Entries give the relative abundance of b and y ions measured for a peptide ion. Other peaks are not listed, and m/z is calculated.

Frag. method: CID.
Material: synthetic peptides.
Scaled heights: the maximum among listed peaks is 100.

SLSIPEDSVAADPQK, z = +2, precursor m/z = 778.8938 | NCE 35
288.16, int 3 <b3>
372.22, int 8 <y3>
401.24, int 4 <b4>
487.25, int 7 <y4>
558.29, int 4 <y5>
578.78, int 25 <y11 2+>
629.33, int 6 <y6>
635.32, int 4 <y12 2+>
678.84, int 5 <y13 2+>
728.39, int 2 <y7>
742.36, int 2 <b7>
815.43, int 3 <y8>
928.46, int 1 <b9>
930.45, int 2 <y9>
1059.50, int 1 <y10>
1070.54, int 2 <b11>
1156.55, int 100 <y11>
1185.56, int 6 <b12>
1269.63, int 2 <y12>
1356.66, int 2 <y13>

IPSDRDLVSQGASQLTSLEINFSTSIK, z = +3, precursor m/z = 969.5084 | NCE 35
298.18, int 2 <b3>
342.67, int 1 <b6 2+>
347.23, int 6 <y3>
413.20, int 4 <b4>
448.28, int 11 <y4>
448.75, int 1 <b8 2+>
455.26, int 2 <y8 2+>
535.31, int 16 <y5>
556.29, int 2 <b10 2+>
569.30, int 5 <b5>
576.32, int 2 <y10 2+>
584.80, int 1 <b11 2+>
619.83, int 3 <y11 2+>
620.32, int 7 <b12 2+>
663.84, int 5 <b13 2+>
670.36, int 6 <y12 2+>
682.38, int 17 <y6>
684.33, int 15 <b6>
726.90, int 4 <y13 2+>
727.87, int 32 <b14 2+>
784.41, int 56 <b15 2+>
790.93, int 4 <y14 2+>
796.42, int 67 <y7>
797.42, int 28 <b7>
834.93, int 29 <b16 2+>
869.96, int 28 <y16 2+>
878.45, int 22 <b17 2+>
896.48, int 39 <b8>
898.48, int 10 <y17 2+>
909.50, int 60 <y8>
934.99, int 37 <b18 2+>
983.52, int 8 <b9>
999.51, int 55 <b19 2+>
1006.02, int 14 <y19 2+>
1038.55, int 100 <y9>
1055.55, int 25 <y20 2+>
1111.57, int 16 <b10>
1113.07, int 14 <b21 2+>
1151.63, int 42 <y10>
1168.60, int 8 <b11>
1169.61, int 13 <y22 2+>
1186.61, int 25 <b22 2+>
1230.12, int 12 <b23 2+>
1238.66, int 54 <y11>
1239.63, int 60 <b12>
1247.66, int 7 <y23 2+>
1280.65, int 17 <b24 2+>
1305.17, int 8 <y24 2+>
1324.16, int 11 <b25 2+>
1326.66, int 10 <b13>
1339.71, int 72 <y12>
1348.69, int 8 <y25 2+>
1380.71, int 20 <b26 2+>
1397.22, int 1 <y26 2+>
1452.79, int 19 <y13>
1454.72, int 12 <b14>
1567.81, int 4 <b15>
1580.85, int 3 <y14>
1667.89, int 5 <y15>
1668.86, int 6 <b16>
1755.89, int 1 <b17>
1795.94, int 3 <y17>

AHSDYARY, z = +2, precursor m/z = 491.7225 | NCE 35
182.08, int 2 <y1>
209.10, int 59 <b2>
296.14, int 7 <b3>
338.18, int 2 <y2>
401.19, int 17 <b7 2+>
409.22, int 4 <y3>
411.16, int 6 <b4>
456.20, int 37 <y7 2+>
572.28, int 15 <y4>
574.23, int 2 <b5>
645.26, int 2 <b6>
687.31, int 21 <y5>
774.34, int 100 <y6>
801.36, int 2 <b7>

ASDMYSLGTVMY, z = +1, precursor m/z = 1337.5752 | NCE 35
405.14, int 3 <b4>
568.21, int 7 <b5>
683.34, int 17 <y6>
768.32, int 28 <b7>
770.38, int 14 <y7>
825.34, int 14 <b8>
926.39, int 21 <b9>
933.44, int 7 <y8>
1025.46, int 100 <b10>
1156.50, int 72 <b11>

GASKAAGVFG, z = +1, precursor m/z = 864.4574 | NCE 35
344.19, int 2 <b4>
415.23, int 10 <b5>
486.27, int 15 <b6>
521.27, int 2 <y6>
543.29, int 9 <b7>
642.36, int 100 <b8>
649.37, int 5 <y7>
736.40, int 6 <y8>
789.43, int 74 <b9>

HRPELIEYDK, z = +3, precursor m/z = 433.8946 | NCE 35
147.11, int 26 <y1>
260.63, int 33 <b4 2+>
262.14, int 12 <y2>
277.63, int 14 <y4 2+>
294.17, int 35 <b2>
317.18, int 45 <b5 2+>
334.17, int 8 <y5 2+>
373.72, int 39 <b6 2+>
391.22, int 7 <b3>
425.20, int 48 <y3>
438.24, int 34 <b7 2+>
503.76, int 22 <y8 2+>
520.26, int 41 <b4>
554.25, int 48 <y4>
577.29, int 100 <b9 2+>
581.81, int 16 <y9 2+>
633.35, int 65 <b5>
667.33, int 25 <y5>
746.43, int 35 <b6>
780.41, int 9 <y6>
875.47, int 22 <b7>
909.46, int 1 <y7>
1006.51, int 4 <y8>

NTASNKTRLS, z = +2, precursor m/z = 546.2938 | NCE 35
216.10, int 40 <b2>
219.13, int 5 <y2>
287.14, int 10 <b3>
302.69, int 2 <y5 2+>
359.71, int 5 <y6 2+>
374.17, int 6 <b4>
375.24, int 20 <y3>
403.23, int 16 <y7 2+>
437.23, int 99 <b8 2+>
438.75, int 92 <y8 2+>
476.28, int 77 <y4>
488.21, int 4 <b5>
489.27, int 64 <y9 2+>
493.77, int 59 <b9 2+>
604.38, int 31 <y5>
616.30, int 5 <b6>
717.35, int 6 <b7>
718.42, int 45 <y6>
805.45, int 100 <y7>
873.45, int 9 <b8>
876.49, int 67 <y8>
977.54, int 1 <y9>

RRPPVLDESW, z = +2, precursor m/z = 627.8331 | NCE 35
205.10, int 3 <y1>
292.13, int 3 <y2>
303.70, int 1 <b5 2+>
313.21, int 5 <b2>
360.24, int 7 <b6 2+>
417.75, int 100 <b7 2+>
482.27, int 19 <b8 2+>
525.79, int 15 <b9 2+>
536.20, int 14 <y4>
549.78, int 2 <y9 2+>
606.38, int 21 <b5>
748.35, int 1 <y6>
834.49, int 1 <b7>
942.46, int 13 <y8>
1050.57, int 1 <b9>

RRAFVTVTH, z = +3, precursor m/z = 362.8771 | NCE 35
129.07, int 2 <y2 2+>
156.08, int 59 <y1>
157.11, int 5 <b2 2+>
178.60, int 1 <y3 2+>
192.63, int 1 <b3 2+>
229.12, int 1 <y4 2+>
257.12, int 7 <y2>
266.16, int 2 <b4 2+>
315.70, int 3 <b5 2+>
352.19, int 3 <y6 2+>
356.19, int 18 <y3>
366.22, int 6 <b6 2+>
415.75, int 28 <b7 2+>
457.24, int 100 <y4>
465.76, int 97 <y8 2+>

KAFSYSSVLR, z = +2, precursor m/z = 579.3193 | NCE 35
175.12, int 6 <y1>
200.14, int 6 <b2>
288.20, int 5 <y2>
347.21, int 6 <b3>
387.27, int 5 <y3>
406.22, int 2 <y7 2+>
434.24, int 8 <b4>
435.72, int 2 <b8 2+>
474.30, int 12 <y4>
479.75, int 3 <y8 2+>
492.26, int 1 <b9 2+>
515.27, int 3 <y9 2+>
561.34, int 76 <y5>
597.30, int 10 <b5>
684.34, int 3 <b6>
724.40, int 59 <y6>
771.37, int 1 <b7>
811.43, int 67 <y7>
870.44, int 5 <b8>
958.50, int 100 <y8>
983.52, int 12 <b9>
1029.54, int 87 <y9>

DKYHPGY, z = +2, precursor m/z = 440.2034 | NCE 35
182.08, int 19 <y1>
239.10, int 3 <y2>
244.13, int 4 <b2>
318.64, int 2 <y5 2+>
321.16, int 1 <b5 2+>
336.16, int 100 <y3>
349.67, int 21 <b6 2+>
382.69, int 44 <y6 2+>
407.19, int 6 <b3>
473.21, int 4 <y4>
544.25, int 78 <b4>
636.28, int 26 <y5>
698.33, int 15 <b6>

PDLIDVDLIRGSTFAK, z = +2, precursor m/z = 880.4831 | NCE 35
326.17, int 11 <b3>
365.22, int 4 <y3>
439.26, int 6 <b4>
440.26, int 3 <y8 2+>
466.27, int 3 <y4>
496.80, int 3 <y9 2+>
553.30, int 2 <y5>
554.28, int 22 <b5>
575.83, int 2 <b10 2+>
603.85, int 6 <y11 2+>
604.34, int 5 <b11 2+>
610.32, int 14 <y6>
647.85, int 2 <b12 2+>
653.35, int 5 <b6>
661.36, int 7 <y12 2+>
698.38, int 2 <b13 2+>
717.90, int 14 <y13 2+>
766.42, int 19 <y7>
768.38, int 24 <b7>
771.91, int 2 <b14 2+>
774.44, int 100 <y14 2+>
807.43, int 10 <b15 2+>
831.96, int 12 <y15 2+>
992.59, int 36 <y9>
994.55, int 6 <b9>
1107.62, int 29 <y10>
1150.65, int 15 <b10>
1206.68, int 35 <y11>
1207.67, int 22 <b11>
1294.70, int 5 <b12>
1321.71, int 30 <y12>
1395.75, int 6 <b13>
1434.80, int 6 <y13>
1542.82, int 9 <b14>
1613.85, int 9 <b15>